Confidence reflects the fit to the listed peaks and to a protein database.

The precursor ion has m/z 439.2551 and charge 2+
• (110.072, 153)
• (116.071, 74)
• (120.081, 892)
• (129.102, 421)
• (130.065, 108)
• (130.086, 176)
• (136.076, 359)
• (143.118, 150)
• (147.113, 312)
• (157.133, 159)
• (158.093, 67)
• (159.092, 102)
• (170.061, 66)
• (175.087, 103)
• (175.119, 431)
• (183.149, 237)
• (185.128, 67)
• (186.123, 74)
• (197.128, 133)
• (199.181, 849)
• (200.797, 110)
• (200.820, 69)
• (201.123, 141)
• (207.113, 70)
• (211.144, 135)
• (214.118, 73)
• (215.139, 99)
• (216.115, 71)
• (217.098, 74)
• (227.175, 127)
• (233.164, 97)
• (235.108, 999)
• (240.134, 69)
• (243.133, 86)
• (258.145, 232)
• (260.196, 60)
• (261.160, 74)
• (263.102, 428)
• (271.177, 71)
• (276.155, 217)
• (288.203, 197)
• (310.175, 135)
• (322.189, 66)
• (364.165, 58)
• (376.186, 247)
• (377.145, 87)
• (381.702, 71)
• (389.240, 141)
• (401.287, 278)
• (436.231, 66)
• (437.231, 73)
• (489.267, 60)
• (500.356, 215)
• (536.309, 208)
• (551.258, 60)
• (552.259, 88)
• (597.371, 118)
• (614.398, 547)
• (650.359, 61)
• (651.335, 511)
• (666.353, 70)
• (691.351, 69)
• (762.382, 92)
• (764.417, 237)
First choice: LIDFLEK (50%); else LLDFLEK (50%)
Peak annotations under the best match:
ion	m/z
F immonium	120.081
y1-H2O	129.102
y1-NH3	130.086
y1	147.113
a2	199.181
b2	227.175
y2-H2O	258.145
y2	276.155
int. IDF	376.186
y3	389.240
b4	489.267
y4	536.309
y5	651.335
y6	764.417

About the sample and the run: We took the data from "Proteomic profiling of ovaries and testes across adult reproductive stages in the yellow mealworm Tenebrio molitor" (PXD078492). Sample: Tenebrio molitor. Sample details: material: ovary; time: 1 days post-eclosion. Proteolysis: trypsin. Fragmentation was carried out by HCD, with Q Exactive HF as the instrument.